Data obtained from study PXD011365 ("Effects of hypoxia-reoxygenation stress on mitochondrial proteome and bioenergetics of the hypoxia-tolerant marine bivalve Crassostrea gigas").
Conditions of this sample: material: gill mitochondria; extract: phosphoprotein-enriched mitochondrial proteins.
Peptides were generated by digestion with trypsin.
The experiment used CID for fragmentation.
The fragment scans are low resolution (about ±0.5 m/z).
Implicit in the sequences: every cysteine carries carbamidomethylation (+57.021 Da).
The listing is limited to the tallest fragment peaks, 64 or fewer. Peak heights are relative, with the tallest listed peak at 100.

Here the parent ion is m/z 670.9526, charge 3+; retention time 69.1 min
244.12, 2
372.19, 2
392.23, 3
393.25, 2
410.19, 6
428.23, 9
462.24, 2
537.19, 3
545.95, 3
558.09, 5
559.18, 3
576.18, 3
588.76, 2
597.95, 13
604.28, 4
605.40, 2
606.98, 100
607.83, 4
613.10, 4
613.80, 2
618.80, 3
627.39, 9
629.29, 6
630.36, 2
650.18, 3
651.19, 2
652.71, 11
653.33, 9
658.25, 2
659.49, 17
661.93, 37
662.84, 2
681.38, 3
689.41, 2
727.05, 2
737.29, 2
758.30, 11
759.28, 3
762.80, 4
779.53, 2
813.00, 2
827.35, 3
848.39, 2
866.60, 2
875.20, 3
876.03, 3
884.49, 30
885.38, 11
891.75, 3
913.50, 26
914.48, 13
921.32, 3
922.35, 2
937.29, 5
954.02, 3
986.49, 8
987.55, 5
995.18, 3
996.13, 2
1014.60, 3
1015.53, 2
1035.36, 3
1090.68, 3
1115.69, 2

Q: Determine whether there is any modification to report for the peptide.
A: None to report.

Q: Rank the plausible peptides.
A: NEDKYPTQNYEAWSEH
Est. probability: 0.99
Also possible: n/a

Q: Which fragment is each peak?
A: 372.19 is y3; 558.09 is y4; 629.29 is y5; 758.30 is y6; 921.32 is y7; 1035.36 is y8; 681.38 is y11 2+; 762.80 is y12 2+; 884.49 is y14 2+; 244.12 is b2; 650.18 is b5; 848.39 is b7; 627.39 is b10 2+; 630.36 is y5 isotope; 759.28 is y6 isotope; 922.35 is y7 isotope

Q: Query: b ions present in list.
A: b2, b5, b7 and b10.

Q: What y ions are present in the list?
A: y3, y4, y5, y6, y7, y8, y11, y12 and y14.

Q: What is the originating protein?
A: 2-oxoisovalerate dehydrogenase subunit alpha (CGI_10024793, K1S4J4), residues 420 to 435 (shared; other genes: 1).

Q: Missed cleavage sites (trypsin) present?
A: Missed sites: 1, after K4.